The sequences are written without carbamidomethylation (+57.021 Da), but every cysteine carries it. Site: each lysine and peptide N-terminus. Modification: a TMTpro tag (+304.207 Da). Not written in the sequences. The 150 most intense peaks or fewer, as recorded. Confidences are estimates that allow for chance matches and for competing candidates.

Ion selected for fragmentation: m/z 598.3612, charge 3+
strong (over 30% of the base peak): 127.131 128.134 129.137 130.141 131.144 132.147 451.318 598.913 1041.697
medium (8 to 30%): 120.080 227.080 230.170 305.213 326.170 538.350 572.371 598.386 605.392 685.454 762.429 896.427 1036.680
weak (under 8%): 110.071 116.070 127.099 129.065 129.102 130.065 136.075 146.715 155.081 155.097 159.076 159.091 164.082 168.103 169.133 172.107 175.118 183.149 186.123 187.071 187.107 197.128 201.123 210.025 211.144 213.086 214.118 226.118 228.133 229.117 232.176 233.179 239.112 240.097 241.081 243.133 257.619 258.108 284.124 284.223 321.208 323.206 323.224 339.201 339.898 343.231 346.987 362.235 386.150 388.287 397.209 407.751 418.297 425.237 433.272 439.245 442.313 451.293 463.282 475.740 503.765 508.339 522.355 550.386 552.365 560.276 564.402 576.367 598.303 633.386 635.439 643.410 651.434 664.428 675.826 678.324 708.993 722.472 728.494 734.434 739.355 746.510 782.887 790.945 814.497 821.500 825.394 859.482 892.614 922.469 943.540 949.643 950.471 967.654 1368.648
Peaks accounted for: 451.32 y1, 538.35 y2, 651.43 y3, 722.47 y4, 362.24 b1, 572.37 b3, 685.45 b4, 814.50 b5, 943.54 b6, 305.21 whole tag, 127.13 reporter ion, 128.13 reporter ion, 129.14 reporter ion, 130.14 reporter ion, 131.14 reporter ion, 132.15 reporter ion
Proposed peptides:
1. GPLLEEQALSK 99%
Mods: only the fixed ones; Molecular formula: C68[13C]14H139N15[15N]4O24; Monoisotopic mass: 1792.0591 Da; Mass error: +1.5 ppm; Backbone bonds with an ion: 9 of 10; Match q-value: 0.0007; Precursor neutral mass: 1792.062 Da; Residues the ladder does not order: P2-L3

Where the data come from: In terms of species, the sample is from Rattus norvegicus. Sample details: material: primary neurons. The digest was prepared with trypsin. MS instrument: Orbitrap Exploris 480. These are deconvoluted peaks, so an ion of higher charge, the precursor included, can appear at its 1+ m/z.